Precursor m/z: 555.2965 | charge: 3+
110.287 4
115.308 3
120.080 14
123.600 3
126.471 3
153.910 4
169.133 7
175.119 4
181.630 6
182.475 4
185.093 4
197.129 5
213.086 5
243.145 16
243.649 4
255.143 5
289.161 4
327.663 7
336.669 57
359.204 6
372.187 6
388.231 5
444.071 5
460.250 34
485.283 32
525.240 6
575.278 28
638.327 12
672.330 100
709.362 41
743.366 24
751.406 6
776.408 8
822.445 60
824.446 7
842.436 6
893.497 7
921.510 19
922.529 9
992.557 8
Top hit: AASTHGIALVAPDTSPR
Est. probability: 99%
Alternative assignments: none close
Chemical formula: C71H118N22O24; Calculated mass: 1662.8689 Da; Precursor mass error: -0.8 ppm; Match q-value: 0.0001; Order not fixed by the main ion series: A1-G6, S15-P16
Peak identities:
175.119 → y1+
185.093 → SP internal
213.086 → PD internal
255.143 → y2-NH3+
327.663 → y6-H2O++
336.669 → y6++
359.204 → y3+
372.187 → y7++
460.250 → y4+
525.240 → b6+
575.278 → y5+
638.327 → b7+
672.330 → y6+
709.362 → b8+
743.366 → y7+
822.445 → b9+
842.436 → y8+
921.510 → b10+
992.557 → b11+

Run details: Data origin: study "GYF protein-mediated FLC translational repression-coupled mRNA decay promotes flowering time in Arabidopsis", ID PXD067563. Source organism: Arabidopsis thaliana. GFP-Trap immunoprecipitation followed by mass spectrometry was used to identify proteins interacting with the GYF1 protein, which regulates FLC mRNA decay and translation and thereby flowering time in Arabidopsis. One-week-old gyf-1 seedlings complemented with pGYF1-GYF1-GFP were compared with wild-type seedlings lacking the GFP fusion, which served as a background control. Proteins were digested with trypsin. Run on Orbitrap Eclipse, fragmented with HCD.